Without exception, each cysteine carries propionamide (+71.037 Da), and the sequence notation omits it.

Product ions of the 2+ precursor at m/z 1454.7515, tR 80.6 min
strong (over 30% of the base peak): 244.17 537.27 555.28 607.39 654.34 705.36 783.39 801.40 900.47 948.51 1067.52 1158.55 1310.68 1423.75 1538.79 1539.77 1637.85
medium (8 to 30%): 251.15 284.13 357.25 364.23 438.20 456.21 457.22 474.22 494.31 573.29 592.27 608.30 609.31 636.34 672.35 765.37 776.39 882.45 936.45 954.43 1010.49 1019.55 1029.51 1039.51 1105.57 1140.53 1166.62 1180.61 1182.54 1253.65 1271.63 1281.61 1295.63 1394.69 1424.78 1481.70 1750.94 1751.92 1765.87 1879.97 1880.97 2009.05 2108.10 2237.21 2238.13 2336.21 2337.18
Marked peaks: 244.17 y2; 357.25 y3; 494.31 y4; 607.39 y5; 948.51 y8; 1019.55 y9; 1166.62 y10; 1253.65 y11; 1310.68 y12; 1423.75 y13; 1538.79 y14; 1637.85 y15; 1750.94 y16; 1879.97 y17; 2009.05 y18; 2108.10 y19; 2336.21 y21; 474.22 b5; 573.29 b6; 672.35 b7; 801.40 b8; 900.47 b9; 1029.51 b10; 1158.55 b11; 1271.63 b12; 456.21 b5-H2O; 555.28 b6-H2O; 654.34 b7-H2O; 783.39 b8-H2O; 882.45 b9-H2O; 1140.53 b11-H2O; 251.15 int. IH; 364.23 int. IHI; 592.27 int. PEDIH; 705.36 int. PEDIHI; 1880.97 y17 13C
Proposed sequence: AAETTVVEVEEIVDIGSFAPEDIHIPK, probability 99%
Mods: none | Formula: C130H206N30O45 | Theoretical neutral mass: 2907.4753 Da | Mass error: +4.5 ppm | Matched intensity: 66% | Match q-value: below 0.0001 | From protein: Succinyl-CoA:3-ketoacid-coenzyme A transferase (OXCT1, A0A3Q1LIX4) | Measured neutral mass: 2907.488 Da | Residues the ladder does not order: A1-T5, P20-D22, P26-K27

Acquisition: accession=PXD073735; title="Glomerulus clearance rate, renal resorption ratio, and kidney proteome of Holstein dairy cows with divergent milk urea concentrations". Taxon: Bos taurus. Sample conditions: strain: German Holstein; material: kidney cortex and medulla; medium: total mixed ration, 15% crude protein. The peptides come from proteins digested with trypsin. Spectra were acquired on Q Exactive HF.